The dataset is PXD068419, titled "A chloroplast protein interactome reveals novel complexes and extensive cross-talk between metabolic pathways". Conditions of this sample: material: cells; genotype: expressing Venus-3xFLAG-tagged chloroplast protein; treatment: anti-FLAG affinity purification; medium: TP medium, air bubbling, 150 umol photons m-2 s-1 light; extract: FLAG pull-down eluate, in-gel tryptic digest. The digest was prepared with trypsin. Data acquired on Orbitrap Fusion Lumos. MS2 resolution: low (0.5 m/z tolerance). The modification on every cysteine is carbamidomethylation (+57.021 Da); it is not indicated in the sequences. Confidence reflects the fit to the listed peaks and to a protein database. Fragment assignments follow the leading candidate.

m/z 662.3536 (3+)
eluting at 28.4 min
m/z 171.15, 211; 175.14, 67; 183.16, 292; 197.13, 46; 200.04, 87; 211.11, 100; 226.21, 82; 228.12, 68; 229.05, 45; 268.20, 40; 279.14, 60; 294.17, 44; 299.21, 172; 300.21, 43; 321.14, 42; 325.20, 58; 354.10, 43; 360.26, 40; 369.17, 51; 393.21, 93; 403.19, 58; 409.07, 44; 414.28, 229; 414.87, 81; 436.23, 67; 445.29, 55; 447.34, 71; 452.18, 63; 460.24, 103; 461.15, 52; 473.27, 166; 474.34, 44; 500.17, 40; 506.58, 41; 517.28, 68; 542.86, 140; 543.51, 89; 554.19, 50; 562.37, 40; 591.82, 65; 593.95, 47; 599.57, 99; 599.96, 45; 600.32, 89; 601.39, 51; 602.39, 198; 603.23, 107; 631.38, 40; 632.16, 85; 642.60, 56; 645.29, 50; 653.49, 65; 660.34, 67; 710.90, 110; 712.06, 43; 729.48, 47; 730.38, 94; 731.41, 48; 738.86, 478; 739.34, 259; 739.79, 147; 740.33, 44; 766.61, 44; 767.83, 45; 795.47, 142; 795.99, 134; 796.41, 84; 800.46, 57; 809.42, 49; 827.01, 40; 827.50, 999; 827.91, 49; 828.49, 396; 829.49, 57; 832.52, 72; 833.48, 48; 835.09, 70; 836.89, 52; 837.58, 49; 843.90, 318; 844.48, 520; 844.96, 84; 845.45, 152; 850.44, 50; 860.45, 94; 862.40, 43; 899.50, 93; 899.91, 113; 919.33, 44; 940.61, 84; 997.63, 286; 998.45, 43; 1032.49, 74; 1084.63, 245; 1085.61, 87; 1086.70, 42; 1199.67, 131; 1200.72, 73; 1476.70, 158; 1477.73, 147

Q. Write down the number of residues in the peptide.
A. Number of residues: 19.

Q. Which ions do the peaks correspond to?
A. y1 175.14 | y3 360.26 | y4 473.27 | y5 602.39 | y6 730.38 | y7 827.50 | y7++ 414.28 | y8 940.61 | y9 997.63 | y10 1084.63 | y10++ 542.86 | y11 1199.67 | y14 1476.70 | y14++ 738.86 | y15++ 795.47 | y16++ 843.90 | b2 171.15 | b3 299.21 | y4 isotope 474.34 | y6 isotope 731.41 | y9 isotope 998.45 | y10 isotope 1085.61 | y11 isotope 1200.72 | y14 isotope 1477.73

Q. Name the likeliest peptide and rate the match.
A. VAQPLGGYDSGLPKELNAR
Reliability: very strong, 99%
Other candidates: none found

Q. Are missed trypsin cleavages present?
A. Missed cleavages: 1; C-terminal to K14.

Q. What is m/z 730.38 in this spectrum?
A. m/z 730.38: y6, the last 6 residues (KELNAR), charge 1+.